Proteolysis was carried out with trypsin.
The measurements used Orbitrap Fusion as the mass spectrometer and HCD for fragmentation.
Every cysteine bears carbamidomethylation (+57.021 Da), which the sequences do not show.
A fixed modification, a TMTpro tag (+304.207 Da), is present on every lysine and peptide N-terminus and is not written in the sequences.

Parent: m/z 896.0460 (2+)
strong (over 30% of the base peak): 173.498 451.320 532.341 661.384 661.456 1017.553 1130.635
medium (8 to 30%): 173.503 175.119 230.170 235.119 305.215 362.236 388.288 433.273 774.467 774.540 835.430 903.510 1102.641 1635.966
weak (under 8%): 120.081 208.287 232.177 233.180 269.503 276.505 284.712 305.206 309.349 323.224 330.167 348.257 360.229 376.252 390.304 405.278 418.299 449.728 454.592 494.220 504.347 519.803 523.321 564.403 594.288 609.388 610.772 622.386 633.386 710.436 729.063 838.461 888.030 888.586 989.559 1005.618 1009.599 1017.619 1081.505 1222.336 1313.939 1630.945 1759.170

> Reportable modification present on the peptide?
The answer is no.

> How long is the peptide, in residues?
Peptide length = 11 residues.

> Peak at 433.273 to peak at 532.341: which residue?
A gap of 99.068 fits valine (V), residue mass 99.068.

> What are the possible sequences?
#1 GAVELENLPLK (confidence 0.99)

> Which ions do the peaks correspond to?
305.215: tag ion | 362.236: b1 | 405.278: a2 | 433.273: b2 | 451.320: y1 | 504.347: a3 | 532.341: b3 | 564.403: y2 | 633.386: a4 | 661.384: b4 | 661.456: y3 | 774.467: b5 | 774.540: y4 | 888.586: y5 | 903.510: b6 | 989.559: a7 | 1017.553: b7 | 1017.619: y6 | 1102.641: a8 | 1130.635: b8

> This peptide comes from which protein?
Vacuolar protein sorting 13 homolog D (Vps13d, A0A8I6GHP9), residues 33 to 43 (other genes whose proteins hold it: 1).

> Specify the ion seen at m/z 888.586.
The ion y5 gives the peak at m/z 888.586; it corresponds to the last 5 residues (NLPLK), charge 1+.